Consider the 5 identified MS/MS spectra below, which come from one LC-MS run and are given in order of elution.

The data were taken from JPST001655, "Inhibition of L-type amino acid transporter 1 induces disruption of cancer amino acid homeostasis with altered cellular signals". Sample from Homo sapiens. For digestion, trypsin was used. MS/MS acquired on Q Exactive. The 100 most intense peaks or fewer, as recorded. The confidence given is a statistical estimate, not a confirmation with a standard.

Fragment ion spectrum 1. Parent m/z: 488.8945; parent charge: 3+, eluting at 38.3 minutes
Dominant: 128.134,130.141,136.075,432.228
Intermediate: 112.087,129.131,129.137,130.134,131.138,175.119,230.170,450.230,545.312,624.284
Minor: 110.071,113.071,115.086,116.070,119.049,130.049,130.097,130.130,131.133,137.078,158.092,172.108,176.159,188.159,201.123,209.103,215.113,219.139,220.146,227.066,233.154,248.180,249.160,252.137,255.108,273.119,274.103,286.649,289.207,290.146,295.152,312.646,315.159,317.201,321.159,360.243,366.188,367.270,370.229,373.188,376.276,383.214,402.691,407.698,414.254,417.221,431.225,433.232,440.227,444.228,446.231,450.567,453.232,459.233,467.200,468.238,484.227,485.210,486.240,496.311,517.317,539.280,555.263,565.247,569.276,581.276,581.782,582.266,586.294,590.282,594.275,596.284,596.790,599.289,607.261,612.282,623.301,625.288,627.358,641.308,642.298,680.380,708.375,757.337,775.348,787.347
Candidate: [+229.1629]-SDLYSS[+79.9663]GRDR - fairly confident, 95%
Modified residues: a TMT 6/10/11-plex tag on the N-terminus and phosphorylation on S6
Monoisotopic mass: 1463.6609 Da
Mass error: +0.5 ppm
Source protein: RNA-binding motif protein, X chromosome (RBMX, P38159)
Species: Homo sapiens
Peak annotations:
* 175.119 = y1
* 290.146 = y2
* 252.137 = y4(2+)
* 317.201 = b1
* 432.228 = b2
* 545.312 = b3
* 708.375 = b4
* 158.092 = y1-NH3
* 273.119 = y2-NH3
* 215.113 = y3-NH3(2+)
* 486.240 = y4-NH3
* 286.649 = y5-H3PO4(2+)
* 468.238 = y8-H3PO4(2+)
* 539.280 = b8-H3PO4(2+)
* 596.790 = b9-H3PO4(2+)
* 289.207 = a1
* 517.317 = a3
* 680.380 = a4
* 112.087 = immonium R-NH3
* 136.075 = immonium Y
* 230.170 = intact tag
* 128.134 = reporter ion
* 129.131 = reporter ion
* 129.137 = reporter ion
* 130.130 = reporter ion
* 130.134 = reporter ion
* 130.141 = reporter ion
* 131.133 = reporter ion
* 131.138 = reporter ion
* 137.078 = immonium Y+i
* 433.232 = b2+i

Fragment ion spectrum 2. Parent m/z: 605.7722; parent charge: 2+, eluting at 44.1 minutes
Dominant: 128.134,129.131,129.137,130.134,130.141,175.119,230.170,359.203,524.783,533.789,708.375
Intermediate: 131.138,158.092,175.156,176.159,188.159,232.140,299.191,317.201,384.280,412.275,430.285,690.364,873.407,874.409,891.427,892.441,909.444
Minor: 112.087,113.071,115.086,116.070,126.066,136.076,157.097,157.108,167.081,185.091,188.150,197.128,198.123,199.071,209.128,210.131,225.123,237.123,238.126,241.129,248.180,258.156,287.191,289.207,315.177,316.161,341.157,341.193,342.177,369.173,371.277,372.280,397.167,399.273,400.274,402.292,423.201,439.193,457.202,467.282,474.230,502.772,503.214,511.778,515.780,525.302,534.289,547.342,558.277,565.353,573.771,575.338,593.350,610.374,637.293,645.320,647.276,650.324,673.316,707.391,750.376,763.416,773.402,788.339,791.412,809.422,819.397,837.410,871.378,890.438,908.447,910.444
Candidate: [+229.1629]-S[+79.9663]IYDTM[+15.9949]R - confident, 99%
Modified residues: a TMT 6/10/11-plex tag on the N-terminus, phosphorylation on S1 and oxidation on M6
Monoisotopic mass: 1209.5304 Da
Mass error: -0.4 ppm
Source protein: Microtubule-actin cross-linking factor 1, isoforms 6/7 (MACF1, O94854)
Species: Homo sapiens
Peak annotations:
* 175.119 = y1
* 423.201 = y3
* 397.167 = b1
* 673.316 = b3
* 788.339 = b4
* 157.108 = y1-H2O
* 158.092 = y1-NH3
* 258.156 = y2-CH4SO
* 359.203 = y3-CH4SO
* 474.230 = y4-CH4SO
* 637.293 = y5-CH4SO
* 750.376 = y6-CH4SO
* 412.275 = b2-H3PO4
* 575.338 = b3-H3PO4
* 690.364 = b4-H3PO4
* 791.412 = b5-H3PO4
* 871.378 = b5-H2O
* 369.173 = a1
* 645.320 = a3
* 573.771 = precursor-CH4SO(2+)
* 112.087 = immonium R-NH3
* 136.076 = immonium Y
* 230.170 = intact tag
* 128.134 = reporter ion
* 129.131 = reporter ion
* 129.137 = reporter ion
* 130.134 = reporter ion
* 130.141 = reporter ion
* 131.138 = reporter ion

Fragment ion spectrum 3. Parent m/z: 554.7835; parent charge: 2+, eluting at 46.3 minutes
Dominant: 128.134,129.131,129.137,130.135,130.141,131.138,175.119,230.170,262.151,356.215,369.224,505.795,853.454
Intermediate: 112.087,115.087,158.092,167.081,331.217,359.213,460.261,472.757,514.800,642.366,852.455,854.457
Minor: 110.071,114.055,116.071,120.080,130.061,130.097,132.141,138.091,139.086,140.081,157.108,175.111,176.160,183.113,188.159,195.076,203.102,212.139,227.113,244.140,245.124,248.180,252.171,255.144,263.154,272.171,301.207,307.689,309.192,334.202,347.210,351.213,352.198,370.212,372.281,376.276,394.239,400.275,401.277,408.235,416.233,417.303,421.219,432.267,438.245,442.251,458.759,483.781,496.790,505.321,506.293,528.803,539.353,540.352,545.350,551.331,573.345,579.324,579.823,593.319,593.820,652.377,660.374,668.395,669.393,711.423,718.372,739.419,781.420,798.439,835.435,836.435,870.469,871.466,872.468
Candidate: [+229.1629]-ETLS[+79.9663]PPR - confident, 99%
Modified residues: a TMT 6/10/11-plex tag on the N-terminus and phosphorylation on S4
Monoisotopic mass: 1107.5528 Da
Mass error: -0.3 ppm
Source protein: TCF3 fusion partner (TFPT, P0C1Z6)
Species: Homo sapiens
Peak annotations:
* 175.119 = y1
* 272.171 = y2
* 369.224 = y3
* 359.213 = b1
* 460.261 = b2
* 573.345 = b3
* 157.108 = y1-H2O
* 158.092 = y1-NH3
* 255.144 = y2-NH3
* 351.213 = y3-H2O
* 352.198 = y3-NH3
* 438.245 = y4-H3PO4
* 551.331 = y5-H3PO4
* 652.377 = y6-H3PO4
* 442.251 = b2-H2O
* 642.366 = b4-H3PO4
* 739.419 = b5-H3PO4
* 331.217 = a1
* 432.267 = a2
* 545.350 = a3
* 505.795 = precursor-H3PO4(2+)
* 112.087 = immonium R-NH3
* 230.170 = intact tag
* 128.134 = reporter ion
* 129.131 = reporter ion
* 129.137 = reporter ion
* 130.135 = reporter ion
* 130.141 = reporter ion
* 131.138 = reporter ion
* 132.141 = reporter ion+i
* 506.293 = precursor-H3PO4(2+)+i

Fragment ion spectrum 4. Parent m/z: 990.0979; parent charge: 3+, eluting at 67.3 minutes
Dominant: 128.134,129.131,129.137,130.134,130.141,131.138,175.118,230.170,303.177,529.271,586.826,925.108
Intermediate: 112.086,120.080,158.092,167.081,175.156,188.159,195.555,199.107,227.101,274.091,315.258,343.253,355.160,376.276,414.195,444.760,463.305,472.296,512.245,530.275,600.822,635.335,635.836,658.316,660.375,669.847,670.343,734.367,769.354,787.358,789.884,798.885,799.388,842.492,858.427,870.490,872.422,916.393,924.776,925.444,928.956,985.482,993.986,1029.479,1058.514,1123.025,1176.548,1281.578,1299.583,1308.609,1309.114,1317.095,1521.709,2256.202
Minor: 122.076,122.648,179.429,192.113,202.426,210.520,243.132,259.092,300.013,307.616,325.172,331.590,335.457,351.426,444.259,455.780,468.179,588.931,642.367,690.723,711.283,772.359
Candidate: [+229.1629]-LESTARPSES[+79.9663]S[+79.9663]EEFLEEEPEQR - fairly confident, 95%
Modified residues: a TMT 6/10/11-plex tag on the N-terminus, phosphorylation on S10 and phosphorylation on S11
Monoisotopic mass: 2967.2627 Da
Mass error: +3.1 ppm
Source protein: Soluble lamin-associated protein of 75 kDa (FAM169A, Q9Y6X4)
Species: Homo sapiens
Peak annotations:
* 175.118 = y1
* 303.177 = y2
* 529.271 = y4
* 658.316 = y5
* 787.358 = y6
* 916.393 = y7
* 1029.479 = y8
* 1176.548 = y9
* 343.253 = b1
* 472.296 = b2
* 660.375 = b4
* 444.259 = b6(2+)
* 600.822 = b9(2+)
* 158.092 = y1-NH3
* 512.245 = y4-NH3
* 642.367 = b4-H2O
* 870.490 = b6-NH3
* 635.335 = b10-H3PO4(2+)
* 315.258 = a1
* 355.160 = int PEQ
* 112.086 = immonium R-NH3
* 120.080 = immonium F
* 230.170 = intact tag
* 128.134 = reporter ion
* 129.131 = reporter ion
* 129.137 = reporter ion
* 130.134 = reporter ion
* 130.141 = reporter ion
* 131.138 = reporter ion
* 530.275 = y4+i
* 635.836 = b10-H3PO4(2+)+i

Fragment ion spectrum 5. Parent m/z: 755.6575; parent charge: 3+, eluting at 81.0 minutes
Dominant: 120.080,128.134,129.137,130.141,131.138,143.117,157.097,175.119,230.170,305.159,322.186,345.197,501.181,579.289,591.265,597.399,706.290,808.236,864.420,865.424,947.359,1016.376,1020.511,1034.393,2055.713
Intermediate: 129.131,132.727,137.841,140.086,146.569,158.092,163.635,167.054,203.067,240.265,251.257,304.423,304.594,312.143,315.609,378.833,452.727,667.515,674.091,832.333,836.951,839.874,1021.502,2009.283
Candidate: [+229.1629]-DMDDGS[+79.9663]DSLGVGLDQEFR - fairly confident, 85%; [+229.1629]-DMDDGSDS[+79.9663]LGVGLDQEFR - doubtful, 10%
Same sequence; the site is what is uncertain.
Modified residues: a TMT 6/10/11-plex tag on the N-terminus and phosphorylation on S6
Monoisotopic mass: 2263.9507 Da
Mass error: -0.0 ppm
Source protein: Ubinuclein-1 (UBN1, Q9NPG3)
Species: Homo sapiens
Peak annotations for the leading candidate:
* 175.119 = y1
* 322.186 = y2
* 579.289 = y4
* 864.420 = y7
* 1020.511 = y9
* 345.197 = b1
* 591.265 = b3
* 706.290 = b4
* 158.092 = y1-NH3
* 305.159 = y2-NH3
* 832.333 = b6-H3PO4
* 947.359 = b7-H3PO4
* 1034.393 = b8-H3PO4
* 157.097 = int GV
* 203.067 = int DS
* 120.080 = immonium F
* 230.170 = intact tag
* 128.134 = reporter ion
* 129.131 = reporter ion
* 129.137 = reporter ion
* 130.141 = reporter ion
* 131.138 = reporter ion
* 865.424 = y7+i